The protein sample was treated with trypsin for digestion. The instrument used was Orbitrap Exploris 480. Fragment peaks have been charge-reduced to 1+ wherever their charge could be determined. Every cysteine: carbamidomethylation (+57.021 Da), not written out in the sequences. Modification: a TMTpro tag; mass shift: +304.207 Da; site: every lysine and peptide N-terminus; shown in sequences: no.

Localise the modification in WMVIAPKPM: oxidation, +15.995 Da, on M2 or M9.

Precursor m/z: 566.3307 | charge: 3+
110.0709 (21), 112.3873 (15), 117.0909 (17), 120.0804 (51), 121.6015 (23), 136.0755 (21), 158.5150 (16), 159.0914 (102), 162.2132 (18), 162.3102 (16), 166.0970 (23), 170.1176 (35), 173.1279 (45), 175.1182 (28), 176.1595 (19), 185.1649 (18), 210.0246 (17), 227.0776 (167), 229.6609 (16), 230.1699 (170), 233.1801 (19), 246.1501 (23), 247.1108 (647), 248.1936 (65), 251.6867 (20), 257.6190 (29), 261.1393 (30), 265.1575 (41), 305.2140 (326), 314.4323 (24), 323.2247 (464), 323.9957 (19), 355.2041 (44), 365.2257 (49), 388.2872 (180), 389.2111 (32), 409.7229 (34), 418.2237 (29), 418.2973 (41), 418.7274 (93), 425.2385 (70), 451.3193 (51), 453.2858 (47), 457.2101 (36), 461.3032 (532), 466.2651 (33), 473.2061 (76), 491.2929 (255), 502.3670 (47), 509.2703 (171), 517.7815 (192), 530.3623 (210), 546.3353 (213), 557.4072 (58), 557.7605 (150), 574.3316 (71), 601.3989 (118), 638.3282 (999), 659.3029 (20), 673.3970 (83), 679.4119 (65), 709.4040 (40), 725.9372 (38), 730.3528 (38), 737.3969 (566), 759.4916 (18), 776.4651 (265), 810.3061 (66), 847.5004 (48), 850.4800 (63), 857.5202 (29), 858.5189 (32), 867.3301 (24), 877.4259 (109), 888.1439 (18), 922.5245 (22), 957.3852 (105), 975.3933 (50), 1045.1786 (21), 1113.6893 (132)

y2 at 247.1108, b2 at 638.3282 and b3 at 737.3969 can be matched with the modification on M2, but not with it on M9. M2 is the modified position, so the peptide reads WM[Oxidation]VIAPKPM.

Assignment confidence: confident
Matched peaks: y2 (247.1108), y3 (679.4119), y4 (776.4651), y5 (847.5004), b1 (491.2929), b2 (638.3282), b3 (737.3969), b4 (850.4800), b7(2+) (725.9372), b2-CH4SO (574.3316), b3-CH4SO (673.3970), b5-CH4SO (857.5202), a3 (709.4040), APK internal (601.3989), imm(W) (159.0914), tag ion (305.2140), b5-CH4SO 13C (858.5189)